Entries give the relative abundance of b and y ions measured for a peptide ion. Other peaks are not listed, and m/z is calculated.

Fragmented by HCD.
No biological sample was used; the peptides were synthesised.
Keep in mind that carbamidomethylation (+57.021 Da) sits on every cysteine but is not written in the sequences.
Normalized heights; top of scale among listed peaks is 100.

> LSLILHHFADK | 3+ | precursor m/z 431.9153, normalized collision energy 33
mass = 147.113 intensity = 82 ann = y1
mass = 201.123 intensity = 100 ann = b2
mass = 262.140 intensity = 37 ann = y2
mass = 309.156 intensity = 9 ann = y5^2
mass = 314.207 intensity = 31 ann = b3
mass = 333.177 intensity = 24 ann = y3
mass = 377.685 intensity = 76 ann = y6^2
mass = 434.227 intensity = 46 ann = y7^2
mass = 480.245 intensity = 45 ann = y4
mass = 490.769 intensity = 39 ann = y8^2
mass = 547.311 intensity = 33 ann = y9^2
mass = 590.827 intensity = 43 ann = y10^2
mass = 617.304 intensity = 89 ann = y5
mass = 754.363 intensity = 73 ann = y6
mass = 867.447 intensity = 57 ann = y7
mass = 980.531 intensity = 31 ann = y8

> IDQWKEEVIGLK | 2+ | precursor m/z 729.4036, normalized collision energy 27
mass = 147.113 intensity = 34 ann = y1
mass = 229.118 intensity = 14 ann = b2
mass = 260.197 intensity = 18 ann = y2
mass = 317.218 intensity = 56 ann = y3
mass = 357.177 intensity = 90 ann = b3
mass = 430.302 intensity = 26 ann = y4
mass = 458.279 intensity = 2 ann = y8^2
mass = 465.222 intensity = 1 ann = b7^2
mass = 514.756 intensity = 2 ann = b8^2
mass = 529.371 intensity = 14 ann = y5
mass = 543.256 intensity = 22 ann = b4
mass = 551.319 intensity = 10 ann = y9^2
mass = 571.298 intensity = 1 ann = b9^2
mass = 599.809 intensity = 6 ann = b10^2
mass = 615.348 intensity = 74 ann = y10^2
mass = 656.351 intensity = 6 ann = b11^2
mass = 658.413 intensity = 17 ann = y6
mass = 671.351 intensity = 4 ann = b5
mass = 672.862 intensity = 100 ann = y11^2
mass = 787.456 intensity = 61 ann = y7
mass = 800.394 intensity = 9 ann = b6
mass = 915.551 intensity = 64 ann = y8
mass = 929.436 intensity = 11 ann = b7
mass = 1028.505 intensity = 15 ann = b8
mass = 1101.630 intensity = 46 ann = y9
mass = 1141.589 intensity = 14 ann = b9
mass = 1198.610 intensity = 17 ann = b10
mass = 1229.689 intensity = 5 ann = y10
mass = 1311.694 intensity = 9 ann = b11
mass = 1344.716 intensity = 3 ann = y11

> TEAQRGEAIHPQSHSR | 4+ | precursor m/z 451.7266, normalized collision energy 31
mass = 175.119 intensity = 6 ann = y1
mass = 231.098 intensity = 11 ann = b2
mass = 356.180 intensity = 48 ann = y6^2
mass = 399.210 intensity = 3 ann = y3
mass = 424.710 intensity = 8 ann = y7^2
mass = 458.904 intensity = 2 ann = y12^3
mass = 469.232 intensity = 2 ann = b13^3
mass = 486.242 intensity = 16 ann = y4
mass = 501.591 intensity = 7 ann = y13^3
mass = 516.770 intensity = 2 ann = y9^2
mass = 525.270 intensity = 100 ann = y14^3
mass = 568.284 intensity = 48 ann = y15^3
mass = 609.802 intensity = 3 ann = y11^2
mass = 614.300 intensity = 12 ann = y5
mass = 711.353 intensity = 49 ann = y6
mass = 843.396 intensity = 3 ann = b8
mass = 848.412 intensity = 2 ann = y7
mass = 956.480 intensity = 4 ann = b9